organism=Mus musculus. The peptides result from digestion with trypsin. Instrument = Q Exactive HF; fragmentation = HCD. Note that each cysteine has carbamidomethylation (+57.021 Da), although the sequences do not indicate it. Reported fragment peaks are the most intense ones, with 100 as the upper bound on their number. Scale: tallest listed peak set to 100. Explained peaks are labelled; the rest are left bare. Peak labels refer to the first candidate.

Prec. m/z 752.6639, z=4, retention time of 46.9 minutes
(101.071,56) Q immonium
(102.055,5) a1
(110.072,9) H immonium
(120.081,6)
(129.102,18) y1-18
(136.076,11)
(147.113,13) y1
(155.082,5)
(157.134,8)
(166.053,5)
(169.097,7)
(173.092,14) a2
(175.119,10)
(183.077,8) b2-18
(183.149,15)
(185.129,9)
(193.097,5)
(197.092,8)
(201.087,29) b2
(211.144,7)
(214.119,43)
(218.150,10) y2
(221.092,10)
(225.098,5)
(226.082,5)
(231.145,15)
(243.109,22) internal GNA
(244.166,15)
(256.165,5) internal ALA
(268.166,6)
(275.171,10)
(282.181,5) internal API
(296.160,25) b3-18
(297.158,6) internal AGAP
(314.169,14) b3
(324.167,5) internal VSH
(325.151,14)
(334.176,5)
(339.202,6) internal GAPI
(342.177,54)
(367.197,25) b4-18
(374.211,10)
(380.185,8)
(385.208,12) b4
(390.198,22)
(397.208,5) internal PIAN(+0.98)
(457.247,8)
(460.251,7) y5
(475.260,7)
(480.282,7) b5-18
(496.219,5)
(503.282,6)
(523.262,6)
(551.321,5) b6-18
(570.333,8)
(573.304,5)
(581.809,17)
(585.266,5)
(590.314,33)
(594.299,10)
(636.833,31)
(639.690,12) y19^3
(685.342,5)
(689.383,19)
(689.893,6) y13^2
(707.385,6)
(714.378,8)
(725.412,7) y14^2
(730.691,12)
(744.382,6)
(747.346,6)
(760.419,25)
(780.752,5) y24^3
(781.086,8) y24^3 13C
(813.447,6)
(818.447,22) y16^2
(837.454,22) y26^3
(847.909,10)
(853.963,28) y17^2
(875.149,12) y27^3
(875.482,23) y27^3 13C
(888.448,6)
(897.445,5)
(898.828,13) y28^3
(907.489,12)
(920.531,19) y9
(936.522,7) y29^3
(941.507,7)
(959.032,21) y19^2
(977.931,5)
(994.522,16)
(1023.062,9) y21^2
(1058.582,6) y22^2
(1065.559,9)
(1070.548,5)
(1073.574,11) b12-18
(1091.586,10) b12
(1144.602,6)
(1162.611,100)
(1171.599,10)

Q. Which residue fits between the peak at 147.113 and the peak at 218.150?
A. The residue mass of alanine (A) is 71.037, which matches the gap of 71.037.

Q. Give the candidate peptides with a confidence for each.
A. EALAIAVSHAGAPIAN(+0.98)AATQTKPLHIGNAAK
Probability: 0.95